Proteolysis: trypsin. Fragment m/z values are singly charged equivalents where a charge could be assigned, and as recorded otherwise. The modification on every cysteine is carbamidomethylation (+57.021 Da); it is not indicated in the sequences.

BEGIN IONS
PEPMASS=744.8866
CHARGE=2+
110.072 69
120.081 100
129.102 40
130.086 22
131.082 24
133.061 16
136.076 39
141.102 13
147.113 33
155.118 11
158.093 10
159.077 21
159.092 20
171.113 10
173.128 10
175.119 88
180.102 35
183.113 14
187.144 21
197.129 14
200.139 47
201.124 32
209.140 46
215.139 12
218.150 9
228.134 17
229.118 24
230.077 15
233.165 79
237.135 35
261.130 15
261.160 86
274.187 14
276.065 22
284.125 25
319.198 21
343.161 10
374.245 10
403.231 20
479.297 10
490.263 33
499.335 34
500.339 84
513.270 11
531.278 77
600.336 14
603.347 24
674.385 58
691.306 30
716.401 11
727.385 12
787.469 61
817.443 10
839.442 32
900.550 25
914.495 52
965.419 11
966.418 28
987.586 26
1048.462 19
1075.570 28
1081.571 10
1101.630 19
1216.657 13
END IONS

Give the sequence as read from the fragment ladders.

Precursor m/z = 744.8866, charge = 2+, neutral mass = 1487.759 Da.

y-ion series, C-terminus onward, starting at 19.018 (water plus a proton):
y1 175.119: +156.101 = R
y3 403.231: +228.112 = a gap, perhaps D + L/I, or E + V, or M + P
y4 490.263: +87.032 = S
y5 603.347: +113.084 = L/I
y6 674.385: +71.038 = A
y7 787.469: +113.084 = L/I
y8 900.550: +113.081 = L/I
y9 987.586: +87.036 = S
y10 1101.630: +114.044 = N
y11 1216.657: +115.027 = D
What remains between the final y ion and the whole peptide (MH+)? 272.11 = a gap, left open

Together the steps give [272.11]DNSLLALS[228.112]R, with each open stretch written as its mass. L stands for leucine or isoleucine, which have the same mass.

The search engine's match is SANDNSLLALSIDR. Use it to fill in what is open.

- SAN: calculated 272.112, observed 272.11
- ID: calculated 228.111, observed 228.112
Total: 1487.758 Da calculated, 1487.759 Da from the precursor.

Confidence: secure
Marked peaks:
175.12 y1 +R
403.23 y3 +ID
490.26 y4 +S
603.35 y5 +L
674.39 y6 +A
787.47 y7 +L
900.55 y8 +L
987.59 y9 +S
1101.63 y10 +N
1216.66 y11 +D
159.08 b2 +SA
158.09 y1-NH3
131.08 a2